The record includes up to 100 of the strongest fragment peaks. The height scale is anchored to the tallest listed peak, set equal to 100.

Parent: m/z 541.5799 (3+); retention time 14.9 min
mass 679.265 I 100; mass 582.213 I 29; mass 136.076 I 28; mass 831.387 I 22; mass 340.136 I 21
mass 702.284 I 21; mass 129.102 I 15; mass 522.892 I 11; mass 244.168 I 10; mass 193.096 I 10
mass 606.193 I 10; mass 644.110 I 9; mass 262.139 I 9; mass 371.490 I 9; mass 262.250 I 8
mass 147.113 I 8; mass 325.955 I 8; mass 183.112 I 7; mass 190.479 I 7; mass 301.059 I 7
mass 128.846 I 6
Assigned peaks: y4 582.213, y5 679.265, y5 2+ 340.136, b8 831.387
Best candidate: KDDSTLGNIPSC[Carbamidomethyl]C[Carbamidomethyl]R, 60% / something else, 40%

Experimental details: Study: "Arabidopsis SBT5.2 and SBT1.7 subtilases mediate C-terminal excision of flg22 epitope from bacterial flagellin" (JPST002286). Sample details: organism: Arabidopsis thaliana; strain: Columbia; material: native 2D gel piece of submerged culture medium; genotype: wild type; medium: B5 liquid medium with 1% sucrose; extract: in-gel Lys-C/trypsin digest. Proteolytic enzyme: trypsin. Instrument and fragmentation method: Q Exactive, HCD.